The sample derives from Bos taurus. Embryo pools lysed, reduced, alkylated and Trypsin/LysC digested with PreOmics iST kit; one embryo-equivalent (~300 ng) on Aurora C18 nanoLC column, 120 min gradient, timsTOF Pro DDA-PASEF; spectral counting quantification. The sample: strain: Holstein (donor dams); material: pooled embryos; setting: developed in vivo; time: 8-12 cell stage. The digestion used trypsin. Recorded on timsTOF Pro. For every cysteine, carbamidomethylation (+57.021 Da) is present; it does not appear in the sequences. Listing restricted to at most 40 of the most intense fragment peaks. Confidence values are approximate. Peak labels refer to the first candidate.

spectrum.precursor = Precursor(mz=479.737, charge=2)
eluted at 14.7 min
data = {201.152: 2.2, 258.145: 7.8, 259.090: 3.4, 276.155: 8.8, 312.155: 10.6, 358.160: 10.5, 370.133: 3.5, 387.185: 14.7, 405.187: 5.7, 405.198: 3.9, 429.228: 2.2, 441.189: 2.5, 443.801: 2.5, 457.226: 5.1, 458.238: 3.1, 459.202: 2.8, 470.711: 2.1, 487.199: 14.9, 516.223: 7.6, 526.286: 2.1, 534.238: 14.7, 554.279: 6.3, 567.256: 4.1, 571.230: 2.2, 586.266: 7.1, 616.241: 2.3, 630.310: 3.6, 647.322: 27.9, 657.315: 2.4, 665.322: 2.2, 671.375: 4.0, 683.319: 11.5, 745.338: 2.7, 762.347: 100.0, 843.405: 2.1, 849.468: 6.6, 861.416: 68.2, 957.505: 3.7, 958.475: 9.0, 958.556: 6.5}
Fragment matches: {"276.155": "y2 +EK", "405.198": "y3 +E", "534.238": "y4 +E", "647.322": "y5 +L", "762.347": "y6 +D", "861.416": "y7 +V", "312.155": "b3 +PVD", "554.279": "b5 +LE", "683.319": "b6 +E", "258.145": "y2-H2O", "387.185": "y3-H2O", "516.223": "y4-H2O", "843.405": "y7-H2O", "526.286": "a5", "958.475": "parent", "259.090": "internal EE", "358.160": "internal DLE", "457.226": "internal VDLE", "487.199": "internal DLEE"}
Assignment: PVDLEEEK
Reliability: almost certain, 99%
Modified residues: none; Precursor neutral mass: 957.459 Da; Stretches of unproven order: E7-K8